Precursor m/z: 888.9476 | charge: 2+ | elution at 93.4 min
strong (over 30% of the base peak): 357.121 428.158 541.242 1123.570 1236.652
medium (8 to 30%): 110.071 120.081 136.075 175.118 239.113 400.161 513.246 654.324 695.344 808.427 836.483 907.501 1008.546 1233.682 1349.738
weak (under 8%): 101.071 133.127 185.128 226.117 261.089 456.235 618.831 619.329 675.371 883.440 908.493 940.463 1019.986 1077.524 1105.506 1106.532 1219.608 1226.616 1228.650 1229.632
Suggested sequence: [-17.0265]-QMNAIIDTVINYKDR
ID confidence: confident, 99%
Mods: cyclisation to pyroglutamate on the N-terminus
Molecular formula: C77H125N21O25S
Precursor error: -3.9 ppm
Matched intensity: 73%
Source protein: SWI/SNF-related matrix-associated actin-dependent regulator of chromatin subfamily A member 2 (SMARCA2, P51531)
Location: 1386-1400
Fragment matches: y1 = 175.118, y5 = 695.344, y6 = 808.427, y7 = 907.501, y8 = 1008.546, y9 = 1123.570, y10 = 1236.652, y10++ = 618.831, y11 = 1349.738, y11++ = 675.371, b3 = 357.121, b4 = 428.158, b5 = 541.242, b6 = 654.324, a4 = 400.161, a5 = 513.246, int AI = 185.128, Imm-Q = 101.071, Imm-Y = 136.075, y10++ 13C = 619.329

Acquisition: In terms of species, the sample is from Homo sapiens. Sample conditions: extract: whole proteome; method: triplex SILAC (light/medium/heavy), basic reversed-phase fractionation, Q Exactive; silac mix: light lenalidomide 1 uM, medium lenalidomide 10 uM, heavy DMSO; fraction: 20. Digestion of the proteins employed trypsin. Fragmentation method: HCD.